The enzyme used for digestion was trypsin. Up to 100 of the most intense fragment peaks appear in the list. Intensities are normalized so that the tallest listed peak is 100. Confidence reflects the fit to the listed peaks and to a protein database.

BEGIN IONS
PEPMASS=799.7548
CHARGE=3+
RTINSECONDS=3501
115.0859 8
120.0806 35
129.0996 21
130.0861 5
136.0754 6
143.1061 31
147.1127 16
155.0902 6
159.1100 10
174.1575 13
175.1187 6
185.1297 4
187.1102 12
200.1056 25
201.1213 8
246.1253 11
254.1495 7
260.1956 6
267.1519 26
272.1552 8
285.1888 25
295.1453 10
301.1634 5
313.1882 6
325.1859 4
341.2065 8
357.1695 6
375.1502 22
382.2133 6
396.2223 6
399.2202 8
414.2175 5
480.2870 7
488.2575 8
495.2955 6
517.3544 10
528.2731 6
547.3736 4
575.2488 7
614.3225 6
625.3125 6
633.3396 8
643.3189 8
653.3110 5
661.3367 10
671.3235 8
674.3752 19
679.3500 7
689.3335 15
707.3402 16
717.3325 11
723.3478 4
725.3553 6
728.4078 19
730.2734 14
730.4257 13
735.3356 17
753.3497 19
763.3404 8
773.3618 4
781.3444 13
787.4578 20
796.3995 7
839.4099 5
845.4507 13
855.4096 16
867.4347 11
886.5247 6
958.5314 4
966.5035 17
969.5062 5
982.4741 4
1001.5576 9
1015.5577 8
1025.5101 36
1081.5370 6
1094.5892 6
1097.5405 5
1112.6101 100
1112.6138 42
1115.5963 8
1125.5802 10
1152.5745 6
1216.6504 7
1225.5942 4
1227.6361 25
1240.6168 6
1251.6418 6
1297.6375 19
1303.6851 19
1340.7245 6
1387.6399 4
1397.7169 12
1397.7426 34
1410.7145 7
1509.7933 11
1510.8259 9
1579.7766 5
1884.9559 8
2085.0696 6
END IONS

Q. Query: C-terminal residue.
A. It is lysine (K).

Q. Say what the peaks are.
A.
147.11: y1
480.29: y4
730.43: y6
845.45: y7
958.53: y8
1015.56: y9
1112.61: y10
1227.64: y11
614.32: y11(2+)
1340.72: y12
1397.74: y13
1510.83: y14
1884.96: y17
2085.07: y19
200.11: b3
313.19: b4
130.09: y1-17
396.22: b5-18
495.30: b6-18
115.09: a2
633.34: int(PGIDHL)
136.08: imm(Y)

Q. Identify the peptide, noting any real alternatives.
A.
  AAGITVMNEIGLDPGIDHLYAVK: near certain

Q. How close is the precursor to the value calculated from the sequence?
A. Compared with the calculated m/z (799.7543), the error amounts to +0.7 ppm.